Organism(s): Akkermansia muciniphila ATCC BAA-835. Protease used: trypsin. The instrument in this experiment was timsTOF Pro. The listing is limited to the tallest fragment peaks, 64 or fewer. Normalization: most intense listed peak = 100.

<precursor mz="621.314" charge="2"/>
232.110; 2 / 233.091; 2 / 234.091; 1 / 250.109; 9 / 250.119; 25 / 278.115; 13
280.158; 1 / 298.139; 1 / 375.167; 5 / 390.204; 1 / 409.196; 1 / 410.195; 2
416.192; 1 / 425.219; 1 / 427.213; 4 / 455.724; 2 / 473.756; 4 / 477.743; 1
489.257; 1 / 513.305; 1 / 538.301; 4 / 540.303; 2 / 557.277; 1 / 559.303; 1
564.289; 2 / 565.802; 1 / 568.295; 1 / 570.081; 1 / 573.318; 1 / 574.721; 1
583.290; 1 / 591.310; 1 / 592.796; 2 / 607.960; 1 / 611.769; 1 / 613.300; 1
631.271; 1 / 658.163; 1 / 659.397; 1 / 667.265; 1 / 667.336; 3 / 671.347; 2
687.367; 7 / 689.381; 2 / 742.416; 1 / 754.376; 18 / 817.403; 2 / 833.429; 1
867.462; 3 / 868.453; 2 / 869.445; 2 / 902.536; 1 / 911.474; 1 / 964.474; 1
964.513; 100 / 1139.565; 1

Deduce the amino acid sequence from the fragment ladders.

The 2+ precursor ion, m/z 621.314, has neutral mass 1240.613 Da.

Reading from the C-terminal end, the y series starts at water plus a proton (19.018):
y ion 425.219: +406.201 = residues not identified by this step
y ion 538.301: +113.082 = L/I
y ion 667.336: +129.035 = E
y ion 754.376: +87.040 = S
y ion 867.462: +113.086 = L/I
y ion 964.513: +97.051 = P
End of the y ladder to MH+: 277.11 = possibly N + Y

b series from the N-terminal end, starting value H+ (1.007):
b2 278.115: +277.108 = possibly N + Y
b3 375.167: +97.052 = P
b ion 817.403: +442.236 = residues not identified by this step
b ion 964.474: +147.071 = F
Interval from the last b ion to the full peptide (MH+ less H2O): 259.14 = possibly K + M

Sequence with mass gaps: [277.108]PLSELF[259.14]. L is written for L/I.

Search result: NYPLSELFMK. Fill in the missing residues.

277.108 = NY (calculated 277.106)
259.14 = MK (calculated 259.135)
The whole peptide comes to 1240.616 Da, against 1240.613 measured.

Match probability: 99%
Peaks accounted for: 250.119 -> a2, 278.115 -> b2, 375.167 -> b3, 425.219 -> y3, 427.213 -> internal-PLSE, 473.756 -> y8-H2O++, 538.301 -> y4, 540.303 -> internal-PLSEL, 557.277 -> b5-H2O, 564.289 -> y9++, 667.336 -> y5, 687.367 -> internal-PLSELF, 754.376 -> y6, 817.403 -> b7, 867.462 -> y7, 964.474 -> b8, 964.513 -> y8